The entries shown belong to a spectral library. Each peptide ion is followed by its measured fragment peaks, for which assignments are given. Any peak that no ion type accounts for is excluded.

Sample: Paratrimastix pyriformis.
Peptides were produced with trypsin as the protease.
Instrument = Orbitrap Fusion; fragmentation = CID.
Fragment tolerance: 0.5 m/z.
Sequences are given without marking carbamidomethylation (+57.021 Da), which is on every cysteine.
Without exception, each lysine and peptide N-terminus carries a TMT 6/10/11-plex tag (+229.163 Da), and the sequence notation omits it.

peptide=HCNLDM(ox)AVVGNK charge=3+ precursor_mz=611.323
(376.26) 66 y1+
(490.15) 140 y2+
(491.20) 24 y2+ isotope
(508.83) 63 b6++
(544.19) 440 b7++
(547.31) 513 y3+
(548.13) 72 y3+ isotope
(593.83) 1000 b8++
(628.38) 23 y4-H2O+
(629.37) 83 y4-NH3+
(643.32) 531 b9++
(646.41) 449 y4+
(647.56) 41 y4+ isotope
(671.89) 241 b10++
(733.44) 23 y11++
(745.52) 49 y5+
Confidence: 0.99

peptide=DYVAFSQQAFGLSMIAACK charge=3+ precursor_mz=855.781
(376.35) 355 y1+
(536.33) 401 y2+
(607.33) 1000 y3+ or b3+
(620.32) 493 b9++
(678.26) 762 y4+ or b4+
(693.72) 117 b10++
(722.79) 362 b11++
(779.38) 296 b12++
(791.52) 284 y5+
(813.56) 392 b13-H2O++
(822.50) 298 b13++
(825.32) 181 b5+
(826.36) 108 b5+ isotope
(879.22) 403 b14-H2O++
(888.30) 126 b14++
(944.79) 902 y15++ or b15++
(1015.49) 323 b17++
(1029.74) 147 y17++
(1040.70) 113 b7+
(1095.39) 110 b18++
Confidence: 0.99